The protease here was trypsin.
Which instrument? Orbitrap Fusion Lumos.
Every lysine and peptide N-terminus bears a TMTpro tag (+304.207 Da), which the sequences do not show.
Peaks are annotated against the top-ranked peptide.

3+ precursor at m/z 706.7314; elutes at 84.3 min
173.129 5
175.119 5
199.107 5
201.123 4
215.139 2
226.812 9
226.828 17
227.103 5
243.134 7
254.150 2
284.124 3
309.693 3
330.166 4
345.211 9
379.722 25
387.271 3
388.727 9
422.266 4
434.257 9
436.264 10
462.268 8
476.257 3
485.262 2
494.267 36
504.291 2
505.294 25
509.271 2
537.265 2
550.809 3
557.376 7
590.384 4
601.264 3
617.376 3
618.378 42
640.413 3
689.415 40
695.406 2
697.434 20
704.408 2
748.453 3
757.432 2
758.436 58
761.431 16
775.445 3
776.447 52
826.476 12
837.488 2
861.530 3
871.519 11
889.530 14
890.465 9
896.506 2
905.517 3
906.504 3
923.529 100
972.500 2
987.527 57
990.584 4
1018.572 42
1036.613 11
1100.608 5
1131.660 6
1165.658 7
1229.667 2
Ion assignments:
internal SL-CO	173.129
y1	175.119
internal PE-CO	199.107
internal SL	201.123
internal LE-CO	215.139
internal PE	227.103
internal LE	243.134
internal PEG	284.124
internal SLE	330.166
y3	387.271
b1	434.257
y9-CH4SO²⁺	462.268
y9-H2O²⁺	485.262
y9²⁺	494.267
b2	505.294
y10²⁺	550.809
y5	557.376
a3	590.384
internal PEGM[+15.9949]GL	601.264
b3	618.378
y6-CH4SO	640.413
b4	689.415
y7-CH4SO	697.434
y6	704.408
a5	748.453
b5-H2O	758.436
y7	761.431
b5	776.447
y8-CH4SO	826.476
a6	861.530
b6-H2O	871.519
b6	889.530
y9-CH4SO	923.529
y9	987.527
a7	990.584
b7	1018.572
y10-CH4SO	1036.613
y10	1100.608
b8	1131.660
y11-CH4SO	1165.658
ID: EALASLELPEGM[+15.9949]GLIVR
Confidence: 0.99
Modifications: oxidation on M12
Bonds covered: 13 of 16
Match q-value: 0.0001
Observed mass: 2117.172 Da